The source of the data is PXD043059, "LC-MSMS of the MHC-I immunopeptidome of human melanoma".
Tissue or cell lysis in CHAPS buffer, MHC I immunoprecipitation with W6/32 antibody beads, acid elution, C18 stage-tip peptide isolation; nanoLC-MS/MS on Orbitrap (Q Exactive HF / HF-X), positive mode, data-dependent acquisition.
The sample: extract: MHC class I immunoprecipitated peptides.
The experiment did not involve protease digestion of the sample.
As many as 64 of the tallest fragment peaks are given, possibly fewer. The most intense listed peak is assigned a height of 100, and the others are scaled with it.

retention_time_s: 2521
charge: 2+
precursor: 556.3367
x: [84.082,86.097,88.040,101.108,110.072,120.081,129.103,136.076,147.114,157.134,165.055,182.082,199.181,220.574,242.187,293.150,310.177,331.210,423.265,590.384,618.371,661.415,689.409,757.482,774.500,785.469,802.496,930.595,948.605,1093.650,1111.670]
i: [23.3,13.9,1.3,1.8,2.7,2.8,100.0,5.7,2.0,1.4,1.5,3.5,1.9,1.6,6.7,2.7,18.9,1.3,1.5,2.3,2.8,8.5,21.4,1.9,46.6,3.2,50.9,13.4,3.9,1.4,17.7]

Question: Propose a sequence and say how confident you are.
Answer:
1) RVKSFALKY [99%]

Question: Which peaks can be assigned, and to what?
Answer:
182.082 → y1
310.177 → y2
423.265 → y3
618.371 → b5
689.409 → b6
802.496 → b7
930.595 → b8
293.150 → y2-NH3
785.469 → b7-NH3
661.415 → a6
774.500 → a7
1111.670 → precursor
84.082 → imm(K-NH3)
86.097 → imm(L/I)
101.108 → imm(K)
120.081 → imm(F)
136.076 → imm(Y)

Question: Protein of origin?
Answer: Retinoblastoma-like protein 1 (RBL1, P28749), residues 941 to 949.

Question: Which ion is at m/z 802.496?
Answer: The ion observed at m/z 802.496 is b7. It represents the first 7 residues (RVKSFAL), charge 1+.

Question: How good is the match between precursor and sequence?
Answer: Theoretical m/z 556.3348; mass error +3.5 ppm.

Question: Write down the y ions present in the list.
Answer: y1, y2 and y3.